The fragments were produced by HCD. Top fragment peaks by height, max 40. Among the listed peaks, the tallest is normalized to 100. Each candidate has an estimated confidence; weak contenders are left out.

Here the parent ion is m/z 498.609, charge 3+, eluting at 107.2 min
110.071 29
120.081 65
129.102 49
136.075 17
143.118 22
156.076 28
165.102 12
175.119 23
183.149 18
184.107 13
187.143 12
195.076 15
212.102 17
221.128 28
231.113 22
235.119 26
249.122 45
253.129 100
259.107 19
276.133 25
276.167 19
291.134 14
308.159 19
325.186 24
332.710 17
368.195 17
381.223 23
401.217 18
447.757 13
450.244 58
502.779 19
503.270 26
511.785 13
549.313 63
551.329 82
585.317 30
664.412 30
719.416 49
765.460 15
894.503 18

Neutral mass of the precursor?
It is 1492.805 Da, since (m/z − 1.00728) × 3 gives that value.

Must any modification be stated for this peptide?
No modification to report.

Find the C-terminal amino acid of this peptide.
H, histidine.

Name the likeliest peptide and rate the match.
NPLFQETLGLKPH (confident)

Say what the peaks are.
y1 = 156.076; y2 = 253.129; y3 = 381.223; y5 = 551.329; y5 2+ = 276.167; y6 = 664.412; y6 2+ = 332.710; y7 = 765.460; y8 = 894.503; y8 2+ = 447.757; y9 2+ = 511.785; y10 2+ = 585.317; b2 = 212.102; b3 = 325.186; y2-H2O = 235.119; y9-H2O 2+ = 502.779; y9-NH3 2+ = 503.270; b2-NH3 = 195.076; b3-NH3 = 308.159; a2 = 184.107; int(FQ) = 276.133; imm. H = 110.071; imm. F = 120.081